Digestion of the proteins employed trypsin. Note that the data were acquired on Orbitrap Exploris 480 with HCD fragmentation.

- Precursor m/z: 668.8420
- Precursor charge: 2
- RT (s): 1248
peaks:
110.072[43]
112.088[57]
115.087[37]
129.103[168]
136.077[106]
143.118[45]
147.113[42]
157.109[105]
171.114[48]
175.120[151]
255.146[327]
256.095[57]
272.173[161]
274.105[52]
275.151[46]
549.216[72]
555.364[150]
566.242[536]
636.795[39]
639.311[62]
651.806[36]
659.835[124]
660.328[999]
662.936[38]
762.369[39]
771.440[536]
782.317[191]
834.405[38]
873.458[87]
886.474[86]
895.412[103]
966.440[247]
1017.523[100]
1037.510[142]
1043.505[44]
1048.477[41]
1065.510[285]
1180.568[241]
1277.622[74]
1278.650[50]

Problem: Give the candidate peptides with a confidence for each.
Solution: RYMDSEIAVPR
Match probability: 99%

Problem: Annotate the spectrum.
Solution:
imm. R-NH3 112.088
imm. Y 136.077
int. AV-CO 143.118
y1-H2O 157.109
int. AV 171.114
y1 175.120
y2-NH3 255.146
y2 272.173
b4-NH3 549.216
y5 555.364
b4 566.242
parent-H2O++ 659.835
parent-NH3++ 660.328
y7 771.440
b6 782.317
y8 886.474
b8 966.440
a9 1037.510
b9-NH3 1048.477
b9 1065.510
y10 1180.568